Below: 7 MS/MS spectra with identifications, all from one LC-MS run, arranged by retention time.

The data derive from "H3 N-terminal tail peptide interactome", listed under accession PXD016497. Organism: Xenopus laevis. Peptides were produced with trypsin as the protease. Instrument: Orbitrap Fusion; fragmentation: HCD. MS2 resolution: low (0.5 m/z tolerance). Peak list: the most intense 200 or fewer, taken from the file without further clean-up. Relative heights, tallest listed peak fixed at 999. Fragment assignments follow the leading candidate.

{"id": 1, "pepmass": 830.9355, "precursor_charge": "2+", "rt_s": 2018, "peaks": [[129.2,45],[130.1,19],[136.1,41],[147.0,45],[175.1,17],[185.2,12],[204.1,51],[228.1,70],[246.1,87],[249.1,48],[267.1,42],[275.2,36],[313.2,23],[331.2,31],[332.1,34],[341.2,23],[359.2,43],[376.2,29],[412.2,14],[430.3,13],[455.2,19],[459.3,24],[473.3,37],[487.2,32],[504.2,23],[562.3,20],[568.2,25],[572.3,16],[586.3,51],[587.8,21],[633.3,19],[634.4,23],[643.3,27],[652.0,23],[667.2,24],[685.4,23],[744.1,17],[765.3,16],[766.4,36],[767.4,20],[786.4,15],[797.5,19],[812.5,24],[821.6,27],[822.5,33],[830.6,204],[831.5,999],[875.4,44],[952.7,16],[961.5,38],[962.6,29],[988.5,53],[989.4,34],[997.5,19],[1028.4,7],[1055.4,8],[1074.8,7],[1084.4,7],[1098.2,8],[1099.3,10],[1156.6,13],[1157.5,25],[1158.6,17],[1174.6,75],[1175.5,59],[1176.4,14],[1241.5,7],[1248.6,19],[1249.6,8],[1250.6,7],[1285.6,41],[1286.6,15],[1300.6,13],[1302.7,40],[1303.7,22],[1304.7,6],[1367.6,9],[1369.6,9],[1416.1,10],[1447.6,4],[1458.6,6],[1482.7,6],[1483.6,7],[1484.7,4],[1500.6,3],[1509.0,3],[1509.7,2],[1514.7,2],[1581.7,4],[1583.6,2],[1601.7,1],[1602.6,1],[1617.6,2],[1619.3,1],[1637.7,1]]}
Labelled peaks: 129.2: y(1)-H2O, 175.1: b(2), 204.1: y(2), 228.1: b(3)-H2O, 246.1: b(3), 275.2: y(3), 341.2: b(4)-H2O, 359.2: b(4), 376.2: y(4), 459.3: a(5), 487.2: b(5), 504.2: y(5), 587.8: y(10)++, 633.3: y(6), 652.0: y(11)++, 744.1: y(13)++, 786.4: b(7), 821.6: p-H2O++, 875.4: y(8), 988.5: y(9), 989.4: y(9) isotope, 1156.6: y(10)-H2O, 1157.5: b(10), 1158.6: b(10) isotope, 1174.6: y(10), 1175.5: y(10) isotope, 1285.6: b(11), 1286.6: b(11) isotope, 1302.7: y(11), 1303.7: y(11) isotope, 1514.7: b(14)
Best candidate: SSALQWLNKEQTAGK, near certain, 99%
PTMs: none
Share of listed intensity explained: 32%
Protein: Leukotriene A-4 hydrolase (lta4h.L, Q6IP81)
Measured neutral mass: 1659.856 Da

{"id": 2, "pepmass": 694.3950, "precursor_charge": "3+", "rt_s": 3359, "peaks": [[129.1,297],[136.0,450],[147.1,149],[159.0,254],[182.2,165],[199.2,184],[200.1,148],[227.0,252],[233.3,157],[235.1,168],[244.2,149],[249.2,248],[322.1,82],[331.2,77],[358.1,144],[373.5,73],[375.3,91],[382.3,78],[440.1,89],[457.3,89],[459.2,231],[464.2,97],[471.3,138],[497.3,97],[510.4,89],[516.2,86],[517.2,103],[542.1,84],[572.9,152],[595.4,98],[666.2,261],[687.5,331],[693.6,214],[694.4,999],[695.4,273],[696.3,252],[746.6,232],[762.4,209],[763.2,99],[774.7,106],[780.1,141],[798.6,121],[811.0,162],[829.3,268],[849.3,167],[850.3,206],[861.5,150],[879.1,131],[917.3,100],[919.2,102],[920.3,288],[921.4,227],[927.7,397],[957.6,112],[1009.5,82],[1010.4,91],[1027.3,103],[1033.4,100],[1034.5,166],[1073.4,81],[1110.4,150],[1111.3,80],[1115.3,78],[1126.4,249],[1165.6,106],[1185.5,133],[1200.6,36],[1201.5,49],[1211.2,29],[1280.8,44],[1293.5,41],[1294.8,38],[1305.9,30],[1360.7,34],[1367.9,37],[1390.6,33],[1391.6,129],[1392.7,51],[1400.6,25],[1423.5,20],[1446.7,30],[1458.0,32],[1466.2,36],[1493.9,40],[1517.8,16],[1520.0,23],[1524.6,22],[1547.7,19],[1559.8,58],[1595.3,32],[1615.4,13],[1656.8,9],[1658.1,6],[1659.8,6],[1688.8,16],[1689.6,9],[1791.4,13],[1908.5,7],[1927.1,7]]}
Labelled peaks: 497.3: b(10)-H2O++, 780.1: y(14)++, 829.3: y(7) or y(15)++, 879.1: y(16)++, 927.7: y(17)++, 957.6: y(8), 1185.5: y(10), 1400.6: y(12), 1458.0: y(13)
Best candidate: QVPVVTGSKDLQNVNITLR, very likely, 95%
PTMs: none
Share of listed intensity explained: 11%
Protein: Prohibitin (phb1.L, Q7ZYF7)
Measured neutral mass: 2080.163 Da

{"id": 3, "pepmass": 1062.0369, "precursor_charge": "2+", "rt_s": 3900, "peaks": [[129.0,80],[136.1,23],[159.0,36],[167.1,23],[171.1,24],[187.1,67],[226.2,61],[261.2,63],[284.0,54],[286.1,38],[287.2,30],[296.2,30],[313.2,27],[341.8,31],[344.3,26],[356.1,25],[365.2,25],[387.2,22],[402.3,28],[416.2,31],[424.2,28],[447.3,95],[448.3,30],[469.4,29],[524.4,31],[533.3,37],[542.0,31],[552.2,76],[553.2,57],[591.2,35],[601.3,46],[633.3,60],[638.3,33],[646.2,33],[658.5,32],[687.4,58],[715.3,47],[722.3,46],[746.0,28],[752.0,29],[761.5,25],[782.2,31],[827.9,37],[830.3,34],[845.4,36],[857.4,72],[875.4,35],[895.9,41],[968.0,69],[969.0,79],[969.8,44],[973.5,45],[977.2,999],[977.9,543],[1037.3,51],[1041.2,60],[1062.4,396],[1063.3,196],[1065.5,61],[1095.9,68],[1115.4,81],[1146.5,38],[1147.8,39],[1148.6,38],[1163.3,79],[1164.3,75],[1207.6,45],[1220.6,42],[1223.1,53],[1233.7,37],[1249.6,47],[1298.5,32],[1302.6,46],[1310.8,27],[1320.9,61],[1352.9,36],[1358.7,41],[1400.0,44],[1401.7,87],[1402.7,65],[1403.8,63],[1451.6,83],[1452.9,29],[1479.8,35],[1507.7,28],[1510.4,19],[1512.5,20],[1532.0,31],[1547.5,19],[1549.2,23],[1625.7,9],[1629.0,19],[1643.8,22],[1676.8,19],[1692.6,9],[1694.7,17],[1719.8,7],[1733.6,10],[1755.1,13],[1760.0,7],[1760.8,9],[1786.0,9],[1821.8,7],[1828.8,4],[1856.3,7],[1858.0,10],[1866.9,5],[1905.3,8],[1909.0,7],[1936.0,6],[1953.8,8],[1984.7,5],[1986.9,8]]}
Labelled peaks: 129.0: y(1)-H2O, 159.0: immonium W, 171.1: b(2), 261.2: y(2), 365.2: b(4), 447.3: y(4), 633.3: y(5), 722.3: b(7), 857.4: y(7)-H2O, 875.4: y(7), 977.2: y(18)++, 1146.5: y(10), 1401.7: y(13), 1402.7: y(13) isotope
Best candidate: VAPPTQQPSALGTELWGENK, very likely, 90%
PTMs: none
Share of listed intensity explained: 28%
Protein: BAT2 N-terminal domain-containing protein (XELAEV_18025442mg, A0A974HLV1)
Measured neutral mass: 2122.059 Da

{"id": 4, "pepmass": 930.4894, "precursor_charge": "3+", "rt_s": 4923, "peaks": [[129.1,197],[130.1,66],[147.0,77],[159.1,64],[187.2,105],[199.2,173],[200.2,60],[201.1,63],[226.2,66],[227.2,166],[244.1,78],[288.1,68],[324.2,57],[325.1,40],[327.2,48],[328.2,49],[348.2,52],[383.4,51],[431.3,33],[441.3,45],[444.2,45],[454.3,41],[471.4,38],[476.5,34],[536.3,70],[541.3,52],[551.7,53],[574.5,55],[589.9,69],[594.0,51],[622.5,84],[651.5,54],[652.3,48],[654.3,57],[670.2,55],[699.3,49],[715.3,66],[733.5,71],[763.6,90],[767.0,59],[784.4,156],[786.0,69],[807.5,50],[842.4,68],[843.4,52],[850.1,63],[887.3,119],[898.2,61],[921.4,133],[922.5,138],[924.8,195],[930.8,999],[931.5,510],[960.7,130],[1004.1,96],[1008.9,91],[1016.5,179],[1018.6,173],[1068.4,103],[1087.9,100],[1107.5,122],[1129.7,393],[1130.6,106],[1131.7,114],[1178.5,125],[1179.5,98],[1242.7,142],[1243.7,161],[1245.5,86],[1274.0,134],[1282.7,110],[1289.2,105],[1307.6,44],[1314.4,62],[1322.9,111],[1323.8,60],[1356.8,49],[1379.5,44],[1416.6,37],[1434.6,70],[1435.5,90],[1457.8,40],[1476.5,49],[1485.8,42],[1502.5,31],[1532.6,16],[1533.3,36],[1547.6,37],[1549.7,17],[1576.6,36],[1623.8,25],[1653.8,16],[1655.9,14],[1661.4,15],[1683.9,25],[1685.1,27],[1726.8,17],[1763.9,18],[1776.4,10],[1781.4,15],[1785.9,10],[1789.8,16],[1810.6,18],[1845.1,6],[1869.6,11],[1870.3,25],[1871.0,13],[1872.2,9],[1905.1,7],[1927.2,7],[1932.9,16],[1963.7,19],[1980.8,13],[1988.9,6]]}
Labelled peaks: 129.1: y(1)-H2O, 147.0: y(1), 159.1: immonium W, 199.2: a(2), 227.2: b(2), 244.1: y(2)-NH3, 348.2: y(3), 589.9: y(9)++, 699.3: b(6)-NH3, 733.5: b(15)-H2O++, 784.4: y(6), 842.4: b(17)++, 887.3: y(15)++, 921.4: y(7), 924.8: p-H2O+++, 1016.5: b(10), 1087.9: b(20)-H2O++ or b(20)-NH3++, 1107.5: y(8), 1129.7: b(11), 1130.6: b(11) isotope, 1178.5: y(9), 1179.5: y(9) isotope, 1242.7: b(12), 1416.6: y(12)-H2O, 1434.6: y(12), 1547.6: y(13), 1871.0: y(17)-NH3
Best candidate: IISFVREGGGLLIGAQAWHWSYSNK, very likely, 90%
PTMs: none
Share of listed intensity explained: 34%
Protein: TRPM8 channel-associated factor homolog (LOC108711268, A0A1L8GZZ1)
Measured neutral mass: 2788.446 Da

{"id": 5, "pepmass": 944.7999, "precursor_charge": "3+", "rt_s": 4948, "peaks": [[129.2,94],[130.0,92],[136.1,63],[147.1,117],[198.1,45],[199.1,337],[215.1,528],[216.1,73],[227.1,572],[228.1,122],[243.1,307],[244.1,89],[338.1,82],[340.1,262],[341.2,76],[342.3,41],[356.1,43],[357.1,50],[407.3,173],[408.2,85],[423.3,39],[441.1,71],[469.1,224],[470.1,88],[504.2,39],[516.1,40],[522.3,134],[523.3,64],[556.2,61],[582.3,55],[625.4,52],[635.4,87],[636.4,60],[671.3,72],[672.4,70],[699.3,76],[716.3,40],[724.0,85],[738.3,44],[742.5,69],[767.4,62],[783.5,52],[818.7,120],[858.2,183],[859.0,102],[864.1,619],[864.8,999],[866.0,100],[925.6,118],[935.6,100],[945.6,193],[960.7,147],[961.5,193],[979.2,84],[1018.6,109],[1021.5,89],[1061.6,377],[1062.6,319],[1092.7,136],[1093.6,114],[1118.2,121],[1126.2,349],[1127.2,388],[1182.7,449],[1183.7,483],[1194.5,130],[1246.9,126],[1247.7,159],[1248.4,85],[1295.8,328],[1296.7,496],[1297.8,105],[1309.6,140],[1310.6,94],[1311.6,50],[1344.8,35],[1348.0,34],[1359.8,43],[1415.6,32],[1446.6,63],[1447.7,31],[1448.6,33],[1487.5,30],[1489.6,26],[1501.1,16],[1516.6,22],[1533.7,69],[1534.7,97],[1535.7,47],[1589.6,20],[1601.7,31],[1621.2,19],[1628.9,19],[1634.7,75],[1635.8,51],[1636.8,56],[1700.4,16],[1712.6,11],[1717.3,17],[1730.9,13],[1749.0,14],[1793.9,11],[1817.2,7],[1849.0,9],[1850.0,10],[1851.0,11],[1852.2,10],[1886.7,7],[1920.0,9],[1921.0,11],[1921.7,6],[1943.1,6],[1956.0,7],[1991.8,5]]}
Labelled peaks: 147.1: y(1), 215.1: a(2), 243.1: b(2), 340.1: b(3), 407.3: y(3), 469.1: b(4), 470.1: b(4) isotope, 504.2: y(4)-H2O, 522.3: y(4), 523.3: y(4) isotope, 582.3: b(5), 635.4: y(5), 724.0: y(13)++, 767.4: y(14)++, 960.7: y(18)++, 1061.6: y(20)++, 1126.2: y(21)++, 1182.7: y(22)++, 1194.5: y(11), 1246.9: y(23)++, 1295.8: y(24)++, 1309.6: y(12), 1310.6: y(12) isotope, 1446.6: y(13), 1447.7: y(13) isotope, 1533.7: y(14), 1634.7: y(15), 1635.8: y(15) isotope, 1849.0: y(17), 1850.0: y(17) isotope, 1920.0: y(18), 1921.0: y(18) isotope
Best candidate: IEPELESDATITSHDSSTNGLIDFIK, near certain, 99%
PTMs: none
Share of listed intensity explained: 35%
Protein: Glucose-6-phosphate isomerase (gpi.L, A0A1L8GL32)
Measured neutral mass: 2831.378 Da

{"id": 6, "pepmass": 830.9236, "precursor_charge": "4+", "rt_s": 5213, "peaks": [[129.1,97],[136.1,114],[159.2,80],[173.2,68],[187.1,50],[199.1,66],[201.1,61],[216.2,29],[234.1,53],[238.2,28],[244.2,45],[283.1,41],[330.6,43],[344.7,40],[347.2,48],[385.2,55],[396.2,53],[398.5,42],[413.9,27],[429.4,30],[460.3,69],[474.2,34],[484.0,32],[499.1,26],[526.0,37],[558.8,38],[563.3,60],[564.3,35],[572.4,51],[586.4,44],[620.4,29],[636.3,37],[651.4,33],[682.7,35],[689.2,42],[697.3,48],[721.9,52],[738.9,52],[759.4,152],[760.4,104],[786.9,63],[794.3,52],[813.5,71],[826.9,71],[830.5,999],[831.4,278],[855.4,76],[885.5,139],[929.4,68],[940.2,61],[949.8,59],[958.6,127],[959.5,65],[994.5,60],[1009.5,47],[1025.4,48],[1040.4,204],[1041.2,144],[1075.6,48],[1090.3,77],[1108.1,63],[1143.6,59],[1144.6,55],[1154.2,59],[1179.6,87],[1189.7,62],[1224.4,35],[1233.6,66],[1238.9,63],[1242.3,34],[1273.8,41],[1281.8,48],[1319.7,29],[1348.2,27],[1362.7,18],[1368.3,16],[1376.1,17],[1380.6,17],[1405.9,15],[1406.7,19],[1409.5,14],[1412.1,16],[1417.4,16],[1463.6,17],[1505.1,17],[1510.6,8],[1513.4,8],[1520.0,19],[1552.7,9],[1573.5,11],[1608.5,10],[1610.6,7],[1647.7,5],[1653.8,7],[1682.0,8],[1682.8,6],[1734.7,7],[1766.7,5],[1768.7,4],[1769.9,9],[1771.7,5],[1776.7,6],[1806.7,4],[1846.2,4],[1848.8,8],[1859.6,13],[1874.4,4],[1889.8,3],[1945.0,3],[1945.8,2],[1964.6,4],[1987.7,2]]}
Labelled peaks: 129.1: y(1)-H2O, 136.1: immonium Y, 159.2: immonium W, 173.2: a(2), 201.1: b(2), 216.2: y(2)-H2O, 234.1: y(2), 330.6: b(6)++, 347.2: y(3), 460.3: y(4), 474.2: b(4)-H2O, 563.3: b(5), 572.4: b(11)++, 759.4: b(7), 958.6: y(17)++, 1040.4: y(18)++, 1075.6: y(10), 1143.6: b(11), 1154.2: y(20)++, 1281.8: y(23)++, 1405.9: b(13), 1682.0: y(15)
Best candidate: VTYKAPVPTGEVYFSESFDKGSLDGWILSK, very likely, 90%
PTMs: none
Share of listed intensity explained: 26%
Protein: Calnexin (canx.S, Q7ZXJ1)
Measured neutral mass: 3319.665 Da

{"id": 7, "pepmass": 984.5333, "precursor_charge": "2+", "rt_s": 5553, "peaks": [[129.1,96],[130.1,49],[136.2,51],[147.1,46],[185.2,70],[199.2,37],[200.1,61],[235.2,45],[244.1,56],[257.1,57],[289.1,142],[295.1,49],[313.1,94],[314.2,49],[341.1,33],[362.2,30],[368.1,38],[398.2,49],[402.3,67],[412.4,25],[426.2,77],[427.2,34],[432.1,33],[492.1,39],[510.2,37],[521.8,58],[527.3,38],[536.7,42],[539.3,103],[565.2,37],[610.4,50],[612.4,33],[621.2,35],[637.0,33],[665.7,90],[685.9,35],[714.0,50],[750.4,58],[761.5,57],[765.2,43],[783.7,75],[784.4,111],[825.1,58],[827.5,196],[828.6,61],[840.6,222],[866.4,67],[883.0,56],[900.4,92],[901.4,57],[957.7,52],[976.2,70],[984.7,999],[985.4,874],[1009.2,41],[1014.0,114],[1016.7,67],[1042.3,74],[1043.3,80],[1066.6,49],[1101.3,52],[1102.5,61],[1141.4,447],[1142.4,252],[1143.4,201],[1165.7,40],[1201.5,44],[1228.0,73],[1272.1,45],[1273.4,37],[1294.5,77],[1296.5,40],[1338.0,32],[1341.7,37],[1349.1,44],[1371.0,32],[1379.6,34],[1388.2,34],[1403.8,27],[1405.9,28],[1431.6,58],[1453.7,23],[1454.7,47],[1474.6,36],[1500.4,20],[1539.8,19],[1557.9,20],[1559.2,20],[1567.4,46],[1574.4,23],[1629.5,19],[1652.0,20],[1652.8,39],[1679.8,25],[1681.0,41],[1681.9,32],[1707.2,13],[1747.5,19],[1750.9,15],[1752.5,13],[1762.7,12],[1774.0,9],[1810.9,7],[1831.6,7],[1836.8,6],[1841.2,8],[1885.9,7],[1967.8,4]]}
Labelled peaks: 129.1: y(1)-H2O, 147.1: y(1), 200.1: y(2)-H2O, 289.1: y(3) or b(2), 402.3: y(4), 521.8: b(10)++, 612.4: y(6)-NH3, 827.5: y(8), 828.6: y(8) isotope, 840.6: y(17)++ or b(16)++, 900.4: b(8), 901.4: b(8) isotope, 1042.3: b(10), 1141.4: b(11), 1142.4: b(11) isotope, 1453.7: b(14), 1652.0: a(16), 1750.9: b(17)
Best candidate: [Acetyl]-MDIRGAVDAAVPTNIIAAK, near certain, 99%
PTMs: acetylation on the N-terminus
Share of listed intensity explained: 25%
Measured neutral mass: 1967.052 Da